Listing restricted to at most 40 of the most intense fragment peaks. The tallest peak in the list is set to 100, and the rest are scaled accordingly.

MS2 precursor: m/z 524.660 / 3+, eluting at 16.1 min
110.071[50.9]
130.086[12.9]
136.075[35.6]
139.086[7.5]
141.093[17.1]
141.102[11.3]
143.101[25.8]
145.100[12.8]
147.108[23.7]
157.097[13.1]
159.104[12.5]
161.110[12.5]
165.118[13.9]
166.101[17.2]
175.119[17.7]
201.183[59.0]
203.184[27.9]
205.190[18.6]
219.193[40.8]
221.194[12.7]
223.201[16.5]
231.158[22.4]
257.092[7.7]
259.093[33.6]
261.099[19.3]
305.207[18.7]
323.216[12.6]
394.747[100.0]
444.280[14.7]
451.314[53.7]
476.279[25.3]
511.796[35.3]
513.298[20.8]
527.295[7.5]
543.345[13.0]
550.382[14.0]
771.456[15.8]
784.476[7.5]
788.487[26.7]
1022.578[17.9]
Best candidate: (itraq8)-RVIDYAVK(itraq8) (98%)
Mods: an iTRAQ 8-plex tag on the N-terminus and an iTRAQ 8-plex tag on K8 | Chemical formula: C58[13C]14H122N18[15N]2O18 | Calculated mass: 1570.9656 Da | Matched intensity: 42% | Backbone bonds with an ion: 5 of 7 | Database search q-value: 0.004 | Observed mass: 1570.958 Da | Residues the ladder does not order: V2-D4
Assignments:
ion	m/z
b4^2	394.75
y1	451.31
immonium Y	136.08
b6^2	511.80
b4	788.49
b5^2	476.28
b1^2	231.16
intact tag	305.21
b6	1022.58
b4-NH3	771.46
y2	550.38
b2-NH3	543.35
y4	784.48

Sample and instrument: Protein digestion was performed with trypsin. Acquired on Q Exactive.